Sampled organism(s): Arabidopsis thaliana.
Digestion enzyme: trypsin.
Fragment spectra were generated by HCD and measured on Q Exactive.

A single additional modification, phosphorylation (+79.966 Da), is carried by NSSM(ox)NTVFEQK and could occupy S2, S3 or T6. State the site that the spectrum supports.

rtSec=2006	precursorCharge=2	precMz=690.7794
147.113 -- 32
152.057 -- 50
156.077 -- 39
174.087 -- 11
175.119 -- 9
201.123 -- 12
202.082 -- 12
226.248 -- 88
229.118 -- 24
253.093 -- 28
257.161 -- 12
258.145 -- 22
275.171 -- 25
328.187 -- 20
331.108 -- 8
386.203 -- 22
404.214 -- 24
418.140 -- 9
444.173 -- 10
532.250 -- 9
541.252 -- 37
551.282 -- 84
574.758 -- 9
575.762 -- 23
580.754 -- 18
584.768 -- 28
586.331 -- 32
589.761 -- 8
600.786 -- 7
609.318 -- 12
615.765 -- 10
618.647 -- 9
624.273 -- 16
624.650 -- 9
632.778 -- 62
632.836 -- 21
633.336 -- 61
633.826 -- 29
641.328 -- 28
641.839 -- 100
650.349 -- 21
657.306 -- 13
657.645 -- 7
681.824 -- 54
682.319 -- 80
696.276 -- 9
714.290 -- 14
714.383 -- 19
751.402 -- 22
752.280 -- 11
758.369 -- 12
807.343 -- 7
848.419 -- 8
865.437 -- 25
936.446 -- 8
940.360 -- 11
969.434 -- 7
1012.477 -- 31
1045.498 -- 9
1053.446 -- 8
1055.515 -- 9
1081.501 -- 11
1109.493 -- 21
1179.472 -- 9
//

Site = S3; peptide = NSS(ph)M(ox)NTVFEQK. There is a fit between b2 at 202.082 and y9 at 1179.472 and S3, and none between b2 at 202.082 and y9 at 1179.472 and S2. Judged by y6 at 751.402, y7 at 865.437 and y8 at 1012.477, the fit is to S3 and not to T6.

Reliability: 0.99
Ion assignments: {"147.113": "y1", "275.171": "y2", "404.214": "y3", "551.282": "y4", "650.349": "y5", "751.402": "y6", "865.437": "y7", "1012.477": "y8", "1179.472": "y9", "202.082": "b2", "257.161": "y2-H2O", "258.145": "y2-NH3", "386.203": "y3-H2O", "848.419": "y7-NH3", "1081.501": "y9-H3PO4", "541.252": "y9-H3PO4(2+)", "584.768": "y10-H3PO4(2+)", "418.140": "b4-H3PO4", "174.087": "a2"}